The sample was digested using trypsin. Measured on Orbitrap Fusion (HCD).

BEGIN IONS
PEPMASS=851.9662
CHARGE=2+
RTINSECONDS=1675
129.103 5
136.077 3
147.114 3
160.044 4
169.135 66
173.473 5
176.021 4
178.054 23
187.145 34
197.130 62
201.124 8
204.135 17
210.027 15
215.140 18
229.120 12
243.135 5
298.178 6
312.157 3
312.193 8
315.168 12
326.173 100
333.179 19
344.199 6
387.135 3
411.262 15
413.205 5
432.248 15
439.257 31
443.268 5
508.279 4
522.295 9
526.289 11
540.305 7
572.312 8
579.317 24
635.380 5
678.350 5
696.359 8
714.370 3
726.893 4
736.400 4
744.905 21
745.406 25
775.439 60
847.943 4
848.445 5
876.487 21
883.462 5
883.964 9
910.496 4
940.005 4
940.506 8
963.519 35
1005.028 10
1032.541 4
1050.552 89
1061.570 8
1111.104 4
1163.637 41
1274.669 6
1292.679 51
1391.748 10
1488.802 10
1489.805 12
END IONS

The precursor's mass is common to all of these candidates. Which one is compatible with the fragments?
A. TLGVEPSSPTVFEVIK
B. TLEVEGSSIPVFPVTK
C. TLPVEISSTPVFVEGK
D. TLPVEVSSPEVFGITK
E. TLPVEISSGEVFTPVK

C; TLPVEISSTPVFVEGK.

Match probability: 99%
Explained peaks: y1 +K (147.114) | y2 +G (204.135) | y3 +E (333.179) | y4 +V (432.248) | y5 +F (579.317) | y7 +PV (775.439) | y8 +T (876.487) | y9 +S (963.519) | y10 +S (1050.552) | y11 +I (1163.637) | y12 +E (1292.679) | y13 +V (1391.748) | y14 +P (1488.802) | y14++ (744.905) | b2 +TL (215.140) | b3 +P (312.193) | b4 +V (411.262) | b5 +E (540.305) | y1-H2O (129.103) | y3-H2O (315.168) | y10-H2O (1032.541) | y12-H2O (1274.669) | b2-H2O (197.130) | b5-H2O (522.295) | b6-H2O (635.380) | b9-H2O (910.496) | a2 (187.145) | IS internal (201.124) | VE internal (229.120) | EI internal (243.135) | TPV internal (298.178) | PVE internal (326.173) | PVF internal (344.199) | LPVE internal (439.257) | PVFV internal (443.268) | PVEIS internal (526.289) | PVFVE internal (572.312) | y14++ M+1 (745.406) | y14 M+1 (1489.805)